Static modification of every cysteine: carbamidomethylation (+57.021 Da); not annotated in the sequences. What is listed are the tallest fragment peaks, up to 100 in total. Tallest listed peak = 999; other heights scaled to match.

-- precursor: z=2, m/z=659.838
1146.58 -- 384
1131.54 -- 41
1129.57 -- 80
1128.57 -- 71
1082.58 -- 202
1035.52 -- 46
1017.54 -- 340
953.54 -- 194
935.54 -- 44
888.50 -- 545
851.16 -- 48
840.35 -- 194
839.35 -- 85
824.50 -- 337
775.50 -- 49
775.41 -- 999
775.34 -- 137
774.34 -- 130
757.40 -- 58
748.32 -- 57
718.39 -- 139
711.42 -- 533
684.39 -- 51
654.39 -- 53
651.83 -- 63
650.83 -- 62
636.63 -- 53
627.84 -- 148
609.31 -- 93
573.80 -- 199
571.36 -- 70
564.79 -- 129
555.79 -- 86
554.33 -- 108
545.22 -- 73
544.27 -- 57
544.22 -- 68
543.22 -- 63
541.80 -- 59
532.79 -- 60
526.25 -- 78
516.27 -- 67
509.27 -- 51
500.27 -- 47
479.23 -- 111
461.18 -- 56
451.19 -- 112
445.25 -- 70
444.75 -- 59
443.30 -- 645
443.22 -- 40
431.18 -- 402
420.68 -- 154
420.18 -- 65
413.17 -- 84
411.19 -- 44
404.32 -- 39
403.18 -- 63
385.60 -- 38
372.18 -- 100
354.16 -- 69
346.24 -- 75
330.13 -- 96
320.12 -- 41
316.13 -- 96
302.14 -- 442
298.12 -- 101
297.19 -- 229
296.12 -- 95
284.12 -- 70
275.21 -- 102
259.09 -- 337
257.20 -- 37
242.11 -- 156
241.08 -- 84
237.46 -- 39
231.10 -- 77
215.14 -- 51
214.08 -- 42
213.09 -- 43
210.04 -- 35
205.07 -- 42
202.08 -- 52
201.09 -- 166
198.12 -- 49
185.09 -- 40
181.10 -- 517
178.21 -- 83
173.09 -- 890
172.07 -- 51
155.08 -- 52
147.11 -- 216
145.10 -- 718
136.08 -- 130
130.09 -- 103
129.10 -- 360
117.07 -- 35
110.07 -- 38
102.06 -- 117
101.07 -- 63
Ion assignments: none made
Plausible peptides: not identified
Neutral mass: 1317.661 Da

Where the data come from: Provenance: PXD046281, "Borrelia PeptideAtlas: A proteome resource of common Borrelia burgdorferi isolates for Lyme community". Origin (species): Borreliella burgdorferi. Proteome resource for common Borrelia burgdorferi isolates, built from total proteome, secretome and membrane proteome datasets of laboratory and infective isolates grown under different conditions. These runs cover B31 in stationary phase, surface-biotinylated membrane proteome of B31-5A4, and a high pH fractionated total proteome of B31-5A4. Conditions of this sample: run type: fraction series; strain: B31-5A4; extract: total proteome, high pH reversed-phase fractionation; fraction: fraction 10.